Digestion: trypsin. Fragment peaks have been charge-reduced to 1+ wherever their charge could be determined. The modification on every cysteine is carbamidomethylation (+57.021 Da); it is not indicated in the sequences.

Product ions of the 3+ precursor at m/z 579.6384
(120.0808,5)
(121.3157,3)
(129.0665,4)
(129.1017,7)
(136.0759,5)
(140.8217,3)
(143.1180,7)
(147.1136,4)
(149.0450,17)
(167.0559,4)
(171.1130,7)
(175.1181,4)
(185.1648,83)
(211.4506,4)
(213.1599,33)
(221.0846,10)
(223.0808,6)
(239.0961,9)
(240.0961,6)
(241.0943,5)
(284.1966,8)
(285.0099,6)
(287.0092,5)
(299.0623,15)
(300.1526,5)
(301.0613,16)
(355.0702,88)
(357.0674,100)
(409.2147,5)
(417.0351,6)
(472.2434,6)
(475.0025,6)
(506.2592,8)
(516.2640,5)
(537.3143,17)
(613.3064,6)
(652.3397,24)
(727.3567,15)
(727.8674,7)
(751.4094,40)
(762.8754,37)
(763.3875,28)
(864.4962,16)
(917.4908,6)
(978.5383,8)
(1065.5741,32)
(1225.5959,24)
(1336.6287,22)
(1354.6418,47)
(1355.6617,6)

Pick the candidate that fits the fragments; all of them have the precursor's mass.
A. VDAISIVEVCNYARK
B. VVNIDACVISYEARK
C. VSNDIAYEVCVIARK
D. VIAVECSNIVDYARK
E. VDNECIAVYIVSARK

D
b and y ions matched to peaks: 2 for A, 1 for B, 1 for C, 14 for D and 1 for E.

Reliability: 99%
Identified fragments: 129.1017: y1-H2O; 136.0759: Imm-Y; 143.1180: internal-AV-CO; 147.1136: y1; 171.1130: internal-AV; 185.1648: a2; 213.1599: b2; 284.1966: b3; 300.1526: internal-AVE; 537.3143: y4; 613.3064: y10 2+; 652.3397: y5; 727.3567: y12 2+; 751.4094: y6; 762.8754: y13 2+; 864.4962: y7; 978.5383: y8; 1065.5741: y9; 1225.5959: y10; 1336.6287: y11-H2O; 1354.6418: y11